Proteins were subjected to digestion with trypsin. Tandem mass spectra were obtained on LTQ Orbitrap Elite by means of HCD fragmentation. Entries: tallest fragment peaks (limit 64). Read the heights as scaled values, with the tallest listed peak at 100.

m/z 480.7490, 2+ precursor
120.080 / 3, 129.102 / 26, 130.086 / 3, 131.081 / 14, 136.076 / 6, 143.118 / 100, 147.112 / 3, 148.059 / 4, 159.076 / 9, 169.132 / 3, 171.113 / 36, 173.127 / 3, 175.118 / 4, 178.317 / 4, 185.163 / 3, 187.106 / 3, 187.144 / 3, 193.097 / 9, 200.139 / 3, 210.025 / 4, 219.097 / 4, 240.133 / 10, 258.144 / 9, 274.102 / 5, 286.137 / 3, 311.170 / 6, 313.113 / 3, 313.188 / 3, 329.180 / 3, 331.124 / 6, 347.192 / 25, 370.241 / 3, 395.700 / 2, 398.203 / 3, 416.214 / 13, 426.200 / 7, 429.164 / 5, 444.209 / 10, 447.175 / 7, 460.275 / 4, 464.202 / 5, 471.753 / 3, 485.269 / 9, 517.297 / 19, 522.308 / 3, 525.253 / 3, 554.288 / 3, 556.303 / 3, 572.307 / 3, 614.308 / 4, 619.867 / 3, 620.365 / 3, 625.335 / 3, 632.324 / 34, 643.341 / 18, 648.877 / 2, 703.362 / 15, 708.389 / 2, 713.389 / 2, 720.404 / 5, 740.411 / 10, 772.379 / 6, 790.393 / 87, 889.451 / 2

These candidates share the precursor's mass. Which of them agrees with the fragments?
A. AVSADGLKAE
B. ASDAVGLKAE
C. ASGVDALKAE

A. Matched b and y ions stand at 15 for A, 10 for B and 7 for C.

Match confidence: 90%
Fragment assignments: y1 = 148.059; y2 = 219.097; y3 = 347.192; y4 = 460.275; y5 = 517.297; y6 = 632.324; y7 = 703.362; y8 = 790.393; y8 2+ = 395.700; y9 = 889.451; b2 = 171.113; b3 = 258.144; b4 = 329.180; b5 = 444.209; b7 = 614.308; y8-H2O = 772.379; b3-H2O = 240.133; b4-H2O = 311.170; b5-H2O = 426.200; a2 = 143.118; a5 = 416.214; internal SA-CO = 131.081; internal SA = 159.076; internal VS = 187.106; internal KA = 200.139; internal SAD = 274.102; internal DGL = 286.137; internal SADG = 331.124; internal GLKA = 370.241